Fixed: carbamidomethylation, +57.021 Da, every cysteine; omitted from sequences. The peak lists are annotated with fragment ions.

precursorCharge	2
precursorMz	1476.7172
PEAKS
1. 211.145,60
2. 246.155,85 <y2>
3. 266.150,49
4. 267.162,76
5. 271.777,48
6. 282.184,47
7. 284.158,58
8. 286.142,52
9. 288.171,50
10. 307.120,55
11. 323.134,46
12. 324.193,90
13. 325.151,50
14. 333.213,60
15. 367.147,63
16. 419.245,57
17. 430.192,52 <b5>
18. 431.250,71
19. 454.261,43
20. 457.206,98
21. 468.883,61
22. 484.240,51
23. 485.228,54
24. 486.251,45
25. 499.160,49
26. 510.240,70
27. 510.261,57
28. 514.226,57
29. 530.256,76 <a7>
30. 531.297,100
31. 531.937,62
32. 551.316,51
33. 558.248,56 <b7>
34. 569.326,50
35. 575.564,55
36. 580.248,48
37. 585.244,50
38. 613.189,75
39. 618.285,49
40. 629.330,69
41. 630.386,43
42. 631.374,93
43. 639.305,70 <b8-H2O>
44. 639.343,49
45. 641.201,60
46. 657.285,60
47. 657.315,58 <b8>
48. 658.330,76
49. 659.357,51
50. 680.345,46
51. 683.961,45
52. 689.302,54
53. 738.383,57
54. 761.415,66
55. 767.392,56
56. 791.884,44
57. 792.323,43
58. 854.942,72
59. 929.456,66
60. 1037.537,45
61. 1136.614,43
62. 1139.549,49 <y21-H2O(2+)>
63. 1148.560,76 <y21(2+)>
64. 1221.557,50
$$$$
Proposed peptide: ATAGEAGVPFYFVSGSEFVEMFVGVGAAR 0.60
Measured neutral mass: 2951.420 Da

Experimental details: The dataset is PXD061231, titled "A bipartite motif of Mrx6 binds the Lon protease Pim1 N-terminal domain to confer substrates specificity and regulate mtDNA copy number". The sample comes from Saccharomyces cerevisiae. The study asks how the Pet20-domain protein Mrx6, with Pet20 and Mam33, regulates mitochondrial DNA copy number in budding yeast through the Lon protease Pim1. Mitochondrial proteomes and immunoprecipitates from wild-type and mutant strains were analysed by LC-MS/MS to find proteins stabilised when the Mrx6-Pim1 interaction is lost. Conditions of this sample: material: mitochondria. Enzyme: trypsin. The mass spectrometer used for acquisition was impact II. Note that fragments of known charge are reported as if singly charged.